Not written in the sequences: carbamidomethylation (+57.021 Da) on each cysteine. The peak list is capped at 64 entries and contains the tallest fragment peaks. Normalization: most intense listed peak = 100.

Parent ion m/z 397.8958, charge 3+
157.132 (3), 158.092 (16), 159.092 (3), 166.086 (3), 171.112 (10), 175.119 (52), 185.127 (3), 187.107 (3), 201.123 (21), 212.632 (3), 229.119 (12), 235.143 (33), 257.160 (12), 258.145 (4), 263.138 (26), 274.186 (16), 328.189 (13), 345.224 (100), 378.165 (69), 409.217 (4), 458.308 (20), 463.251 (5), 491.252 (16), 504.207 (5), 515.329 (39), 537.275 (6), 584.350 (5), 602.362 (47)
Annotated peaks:
157.132: internal IA-CO
158.092: y1-NH3
171.112: internal GI
175.119: y1
185.127: internal IA
187.107: internal VS
201.123: internal DL-CO
229.119: internal DL
235.143: a2
257.160: y2-NH3
258.145: internal SGI
263.138: b2
274.186: y2
345.224: y3
378.165: b3
458.308: y4
463.251: a4
491.252: b4
515.329: y5
584.350: y6-H2O
602.362: y6
First choice: YVDLVSGIAVR - 0.99
Modifications: none
Molecular formula: C54H90N14O16
Intensity explained: 93%
Bonds covered: 9 of 10
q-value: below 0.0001
Neutral mass: 1190.666 Da
Residues whose order the peaks leave open: Y1-V2

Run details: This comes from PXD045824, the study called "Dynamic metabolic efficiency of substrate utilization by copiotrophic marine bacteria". The study's record names Alteromonas macleodii and Ruegeria pomeroyi DSS-3. Sample details: strain: DSS-3; material: cells; medium: acetate. Proteins were digested with trypsin. For these measurements the instrument was Orbitrap Fusion.